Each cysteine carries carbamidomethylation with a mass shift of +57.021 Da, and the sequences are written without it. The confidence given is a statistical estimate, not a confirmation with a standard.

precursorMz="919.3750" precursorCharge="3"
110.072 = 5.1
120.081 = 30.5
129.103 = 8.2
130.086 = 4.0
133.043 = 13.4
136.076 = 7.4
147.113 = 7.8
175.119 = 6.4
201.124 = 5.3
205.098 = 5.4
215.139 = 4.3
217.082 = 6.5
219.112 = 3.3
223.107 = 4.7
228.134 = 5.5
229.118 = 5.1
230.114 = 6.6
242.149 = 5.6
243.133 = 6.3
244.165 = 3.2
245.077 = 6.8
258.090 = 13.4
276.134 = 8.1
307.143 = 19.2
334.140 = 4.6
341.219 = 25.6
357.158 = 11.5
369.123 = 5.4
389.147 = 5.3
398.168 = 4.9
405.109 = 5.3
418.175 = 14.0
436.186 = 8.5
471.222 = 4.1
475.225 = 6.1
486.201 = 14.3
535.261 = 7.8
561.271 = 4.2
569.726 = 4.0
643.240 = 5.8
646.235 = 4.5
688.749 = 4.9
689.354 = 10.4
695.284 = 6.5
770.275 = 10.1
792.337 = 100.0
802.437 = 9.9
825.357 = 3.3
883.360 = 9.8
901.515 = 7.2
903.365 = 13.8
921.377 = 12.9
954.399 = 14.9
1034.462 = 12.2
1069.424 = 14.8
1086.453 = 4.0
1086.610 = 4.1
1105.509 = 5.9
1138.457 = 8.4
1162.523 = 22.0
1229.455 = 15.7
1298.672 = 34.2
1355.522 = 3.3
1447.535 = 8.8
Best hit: DECLDHLADCM[+15.9949]AFGALEPCVECK
Est. probability: 99%
Chemical formula: C112H174N30O41S5; Error: -0.9 ppm; Measured neutral mass: 2755.103 Da
Marked peaks: 792.34 y6, 120.08 F immonium, 1162.52 y10, 307.14 y2, 1229.46 b10, 954.40 b8, 1069.42 b9, 486.20 EPCV internal, 418.18 y3-H2O, 903.37 y7-H2O, 133.04 C(cam) immonium, 258.09 PC internal, 921.38 y7, 1034.46 y8, 357.16 PCV internal, 770.28 b6, 883.36 b7, 1447.54 b12, 436.19 y3, 129.10 y1-H2O, 276.13 AFG internal, 147.11 y1, 245.08 b2, 695.28 y5, 217.08 a2, 243.13 LE internal, 1105.51 y9, 242.15 GAL internal, 205.10 FG internal, 405.11 b3, 389.15 CLD internal, 201.12 LD-CO internal, 110.07 H immonium, 229.12 LD internal, 688.75 b11^2, 646.24 PCVEC internal, 215.14 LE-CO internal, 130.09 y1-NH3, 219.11 AF internal

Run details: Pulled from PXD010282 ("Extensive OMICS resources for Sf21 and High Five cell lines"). Species listed for the study: Spodoptera frugiperda and Trichoplusia ni. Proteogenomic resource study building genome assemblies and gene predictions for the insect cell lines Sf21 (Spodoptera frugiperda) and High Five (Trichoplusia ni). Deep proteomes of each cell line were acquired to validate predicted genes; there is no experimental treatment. The digesting enzyme was trypsin. The software merged each recognised isotope cluster into one peak at charge 1.